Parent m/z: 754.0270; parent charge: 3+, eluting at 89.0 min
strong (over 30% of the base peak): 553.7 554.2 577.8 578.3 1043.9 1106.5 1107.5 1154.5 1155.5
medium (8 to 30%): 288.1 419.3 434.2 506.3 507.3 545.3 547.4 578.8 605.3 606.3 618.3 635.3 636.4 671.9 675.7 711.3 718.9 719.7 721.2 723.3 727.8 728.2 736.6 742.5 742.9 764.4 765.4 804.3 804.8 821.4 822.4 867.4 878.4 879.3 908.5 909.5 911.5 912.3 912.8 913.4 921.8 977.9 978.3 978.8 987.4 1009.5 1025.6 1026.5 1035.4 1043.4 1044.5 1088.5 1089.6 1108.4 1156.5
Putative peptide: [TMTpro]-EIGC[Carbamidomethyl]FNEPTSWESMIR - very strong, 99%
Modifications: a TMTpro tag on the N-terminus and carbamidomethylation on C4
Formula: C92[13C]7H151N23[15N]2O31S2
Theoretical neutral mass: 2259.0625 Da
Share of listed intensity explained: 53%
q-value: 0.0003
Source protein: tRNA (adenine(58)-N(1))-methyltransferase TrmI (KY5_1453c, A0A291Q421)
Location: 224-239
Species: Streptomyces formicae
Measured neutral mass: 2259.059 Da
Order not shown by the fragments: G3-C4
Fragment annotation: 577.8 is b7²⁺; 1106.5 is y9; 554.2 is y9²⁺; 1154.5 is b7; 1043.9 is b15²⁺; 1155.5 is b7 13C; 635.3 is y5; 911.5 is b5; 764.4 is b4; 506.3 is y4; 878.4 is b12²⁺; 912.3 is b5 13C; 987.4 is b14²⁺; 908.5 is y7; 434.2 is b1; 618.3 is y10²⁺ or y5-NH3; 821.4 is y6; 765.4 is b4 13C; 636.4 is y5 13C; 288.1 is y2; 419.3 is y3; 1025.6 is b6; 804.3 is y6-NH3 or b11-H2O²⁺; 909.5 is y7 13C; 547.4 is b2; 822.4 is y6 13C; 507.3 is y4 13C; 1009.5 is y8

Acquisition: Taxon: Streptomyces formicae. The sample: material: whole-cell biomass; medium: SFM agar; time: 5 days growth. The peptides result from digestion with trypsin. Fragmentation was carried out by CID, with Orbitrap Eclipse as the instrument. Fragments were measured at unit resolution, so match them within 0.5 m/z.